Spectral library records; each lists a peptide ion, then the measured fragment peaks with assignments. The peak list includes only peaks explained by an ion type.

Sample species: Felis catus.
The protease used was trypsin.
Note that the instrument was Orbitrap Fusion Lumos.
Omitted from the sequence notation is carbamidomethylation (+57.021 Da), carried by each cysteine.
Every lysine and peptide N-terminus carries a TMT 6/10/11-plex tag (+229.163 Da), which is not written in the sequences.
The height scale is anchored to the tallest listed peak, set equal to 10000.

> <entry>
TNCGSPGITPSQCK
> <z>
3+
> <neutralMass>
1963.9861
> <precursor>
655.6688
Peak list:
	230.17 <8148> <tag ion>
	268.17 <1070> <PGI internal>
	376.28 <4300> <y1+>
	424.73 <5691> <y5++>
	475.25 <1238> <y6++>
	536.31 <4390> <y2+>
	662.31 <1833> <b4+>
	664.37 <2852> <y3+>
	721.35 <3632> <a5+>
	731.33 <1959> <b5-H2O+>
	749.35 <8924> <b5+>
	751.40 <3520> <y4+>
	848.45 <10000> <y5+>
	903.42 <8601> <b7+>
	949.50 <1908> <y6+>
	1016.50 <2919> <b8+>
	1117.55 <1657> <b9+>
Chance of being right: 99%

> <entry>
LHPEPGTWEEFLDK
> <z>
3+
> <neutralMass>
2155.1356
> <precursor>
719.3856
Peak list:
	110.07 <267> <H immonium>
	120.08 <1523> <F immonium>
	155.08 <648> <PG internal>
	159.09 <4282> <W immonium>
	227.10 <679> <PE internal>
	230.17 <3010> <tag ion>
	235.12 <415> <HP internal>
	238.12 <1036> <PGT-H2O internal>
	256.13 <1392> <PGT internal>
	260.14 <460> <TW-CO internal>
	288.13 <450> <TW internal>
	315.26 <529> <a1+>
	316.13 <440> <WE internal>
	324.15 <478> <PEP internal>
	343.25 <2842> <b1+>
	346.15 <364> <HPE-H2O internal>
	353.71 <1780> <b4++>
	364.16 <529> <HPE internal>
	376.27 <7290> <y1+>
	402.23 <391> <b5++>
	430.74 <840> <b6++>
	452.32 <1364> <a2+>
	472.26 <1913> <b7-H2O++>
	473.29 <272> <y2-H2O+>
	480.31 <8198> <b2+>
	481.27 <831> <b7++>
	491.30 <6562> <y2+>
	565.30 <546> <b8-H2O++>
	571.25 <790> <PGTWE internal>
	574.31 <374> <b8++>
	577.36 <371> <b3+>
	604.38 <5571> <y3+>
	629.82 <804> <b9-H2O++>
	638.83 <2052> <b9++>
	678.41 <1508> <a4+>
	694.34 <832> <b10-H2O++>
	700.29 <916> <PGTWEE internal>
	703.35 <1919> <b10++>
	706.41 <10000> <b4+>
	725.87 <479> <y10++>
	751.45 <5239> <y4+>
	776.88 <301> <b11++>
	860.48 <589> <b6+>
	862.48 <632> <y5-H2O+>
	880.49 <3616> <y5+>
	933.53 <272> <a7+>
	943.52 <1097> <b7-H2O+>
	961.52 <789> <b7+>
	991.52 <1047> <y6-H2O+>
	1009.53 <2864> <y6+>
	1147.60 <647> <b8+>
	1195.61 <838> <y7+>
	1405.69 <331> <b10+>
	1406.70 <353> <b10+ M+1>
Chance of being right: 99%

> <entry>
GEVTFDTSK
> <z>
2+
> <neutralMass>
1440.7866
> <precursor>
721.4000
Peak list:
	230.17 <10000> <tag ion>
	287.19 <1462> <b1+>
	376.27 <3149> <y1+>
	388.24 <1589> <a2+>
	416.23 <6327> <b2+>
	463.31 <1548> <y2+>
	487.31 <1609> <a3+>
	515.30 <2415> <b3+>
	564.35 <8580> <y3+>
	588.36 <471> <a4+>
	616.35 <3463> <b4+>
	661.37 <764> <y4-H2O+>
	679.38 <2377> <y4+>
	712.39 <2787> <p-H2O++>
	763.42 <1730> <b5+>
	826.45 <2375> <y5+>
	878.44 <9355> <b6+>
	927.49 <4038> <y6+>
	979.49 <1012> <b7+>
	1026.56 <2494> <y7+>
	1048.52 <540> <b8-H2O+>
	1066.52 <1067> <b8+>
	1155.61 <958> <y8+>
Chance of being right: 99%

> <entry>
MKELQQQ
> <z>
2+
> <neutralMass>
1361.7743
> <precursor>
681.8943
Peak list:
	101.07 <892> <Q immonium>
	147.08 <1390> <y1+>
	230.17 <3828> <tag ion>
	257.12 <2438> <y2-H2O+>
	258.11 <1655> <y2-NH3+>
	275.13 <599> <y2+>
	333.21 <562> <a1+>
	361.21 <1222> <b1+>
	385.18 <322> <y3-H2O+>
	386.16 <447> <y3-NH3+>
	480.80 <5831> <b4++>
	544.83 <10000> <b5++>
	600.35 <728> <b6-NH3++>
	608.86 <8646> <b6++>
	672.89 <1302> <p-H2O++>
	673.38 <8710> <p-NH3++>
	718.46 <820> <b2+>
	819.51 <554> <a3+>
	847.51 <2894> <b3+>
	932.60 <944> <a4+>
	960.59 <2361> <b4+>
	1002.57 <1121> <y6+>
	1088.65 <3730> <b5+>
	1216.70 <616> <b6+>
Chance of being right: 99%

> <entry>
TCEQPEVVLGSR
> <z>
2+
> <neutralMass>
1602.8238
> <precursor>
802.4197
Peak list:
	157.11 <2295> <y1-H2O+>
	175.12 <2444> <y1+>
	230.17 <10000> <tag ion>
	620.29 <4063> <b3+>
	748.34 <9560> <b4+>
	793.91 <3267> <p-NH3++>
	856.49 <7550> <y8+>
	974.44 <5030> <b6+>
	984.54 <3963> <y9+>
	1073.51 <3702> <b7+>
	1273.61 <3987> <y11+>
Chance of being right: 99%